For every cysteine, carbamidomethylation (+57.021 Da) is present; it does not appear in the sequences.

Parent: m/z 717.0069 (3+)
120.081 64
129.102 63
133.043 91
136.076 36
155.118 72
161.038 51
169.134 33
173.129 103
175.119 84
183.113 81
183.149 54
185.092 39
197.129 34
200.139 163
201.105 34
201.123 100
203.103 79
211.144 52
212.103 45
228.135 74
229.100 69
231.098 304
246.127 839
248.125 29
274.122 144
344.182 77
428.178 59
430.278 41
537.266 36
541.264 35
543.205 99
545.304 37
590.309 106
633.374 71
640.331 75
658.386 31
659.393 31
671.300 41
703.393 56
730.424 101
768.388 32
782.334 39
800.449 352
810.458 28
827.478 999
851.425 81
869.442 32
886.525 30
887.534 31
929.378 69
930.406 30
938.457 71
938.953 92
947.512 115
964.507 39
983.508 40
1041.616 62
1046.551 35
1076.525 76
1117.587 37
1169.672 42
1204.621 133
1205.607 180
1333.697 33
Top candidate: CLPSNEDKEEFPLCALAR
Confidence: 0.99
Next best: none in contention
PTMs: only the fixed ones | Chemical formula: C91H145N25O31S2 | Error: +0.4 ppm | Matched intensity: 39% | Bond coverage: 9 of 17 | Source protein: F-box only protein 17 (FBXO17, Q96EF6) | Position in protein: 81-98 | Organism: Homo sapiens | Neutral mass: 2147.999 Da
Matched peaks:
120.08	immonium F
133.04	a1
175.12	y1
246.13	a2
274.12	b2
428.18	int. PSNE
430.28	y4
543.21	int. PSNED
590.31	y5
671.30	int. PSNEDK
703.39	y6
800.45	y7
938.46	y16^2
938.95	y16^2 isotope
947.51	y8
1205.61	y10
1333.70	y11

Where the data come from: The sample comes from Homo sapiens. Sample conditions: strain: HEK293T; material: cells; method: Q Exactive, data-dependent MS/MS. The proteins had been digested by trypsin. Peptide fragmentation: HCD.